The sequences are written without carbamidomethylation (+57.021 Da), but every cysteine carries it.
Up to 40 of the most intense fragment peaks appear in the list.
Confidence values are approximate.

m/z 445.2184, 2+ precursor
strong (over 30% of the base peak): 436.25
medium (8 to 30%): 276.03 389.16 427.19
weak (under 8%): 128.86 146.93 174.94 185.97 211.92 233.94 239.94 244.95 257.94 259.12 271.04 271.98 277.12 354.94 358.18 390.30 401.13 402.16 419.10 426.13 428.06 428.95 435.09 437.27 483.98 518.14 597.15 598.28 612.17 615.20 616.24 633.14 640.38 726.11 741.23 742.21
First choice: QQDEIEK (confidence 0.99)
Matched intensity: 71%
Backbone bonds with an ion: 5 of 6
Measured neutral mass: 888.422 Da
Order not shown by the fragments: none
Peak labels: y(1) 146.93; b(2)-17 239.94; y(2)-18 257.94; y(2) 276.03; b(3)-17 354.94; y(3) 389.16; y(3) M+1 390.30; precursor-18^2 436.25; b(4)-17 483.98; y(4) 518.14; b(5)-17 597.15; b(5)-17 M+1 598.28; y(5) 633.14; b(6)-17 726.11

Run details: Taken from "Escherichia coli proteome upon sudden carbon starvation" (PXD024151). Derived from Escherichia coli. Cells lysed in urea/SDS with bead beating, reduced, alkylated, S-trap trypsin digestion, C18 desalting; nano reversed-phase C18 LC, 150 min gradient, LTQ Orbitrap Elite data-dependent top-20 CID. The sample: material: cells. The sample was digested using trypsin. Note that the data were acquired on LTQ Orbitrap Elite with CID fragmentation. Fragment m/z values are accurate only to about 0.5.